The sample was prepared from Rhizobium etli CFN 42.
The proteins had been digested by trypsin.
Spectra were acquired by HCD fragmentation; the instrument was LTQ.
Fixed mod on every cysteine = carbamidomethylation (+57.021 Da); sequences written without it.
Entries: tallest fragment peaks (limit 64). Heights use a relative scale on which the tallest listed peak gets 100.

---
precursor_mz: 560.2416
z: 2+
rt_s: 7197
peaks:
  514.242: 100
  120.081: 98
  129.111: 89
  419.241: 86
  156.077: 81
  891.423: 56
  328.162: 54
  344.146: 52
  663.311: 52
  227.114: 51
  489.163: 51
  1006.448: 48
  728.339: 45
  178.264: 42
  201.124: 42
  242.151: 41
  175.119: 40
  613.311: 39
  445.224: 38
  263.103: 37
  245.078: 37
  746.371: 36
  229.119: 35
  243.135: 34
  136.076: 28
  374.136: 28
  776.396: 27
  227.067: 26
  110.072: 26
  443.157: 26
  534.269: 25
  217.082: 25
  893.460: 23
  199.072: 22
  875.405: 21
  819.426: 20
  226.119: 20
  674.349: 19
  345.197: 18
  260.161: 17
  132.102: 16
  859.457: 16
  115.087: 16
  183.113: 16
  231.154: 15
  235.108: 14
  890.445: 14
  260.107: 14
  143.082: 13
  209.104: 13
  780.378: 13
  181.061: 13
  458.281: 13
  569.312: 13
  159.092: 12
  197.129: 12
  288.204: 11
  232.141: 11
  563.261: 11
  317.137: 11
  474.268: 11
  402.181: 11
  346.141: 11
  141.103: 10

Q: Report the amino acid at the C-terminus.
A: The residue is histidine (H).

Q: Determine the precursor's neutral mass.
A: 1118.469 Da, calculated as (m/z − 1.00728) × 2.

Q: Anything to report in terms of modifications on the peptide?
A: No.

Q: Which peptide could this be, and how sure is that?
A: EDFDVWTAH (high)

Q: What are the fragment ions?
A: 156.077 is y1 | 227.114 is y2 | 328.162 is y3 | 514.242 is y4 | 613.311 is y5 | 728.339 is y6 | 875.405 is y7 | 245.078 is b2 | 209.104 is y2-H2O | 227.067 is b2-H2O | 374.136 is b3-H2O | 489.163 is b4-H2O | 217.082 is a2 | 110.072 is H immonium | 120.081 is F immonium | 159.092 is W immonium

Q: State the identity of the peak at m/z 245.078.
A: m/z 245.078 is labelled b2, which refers to the first 2 residues (ED), charge 1+.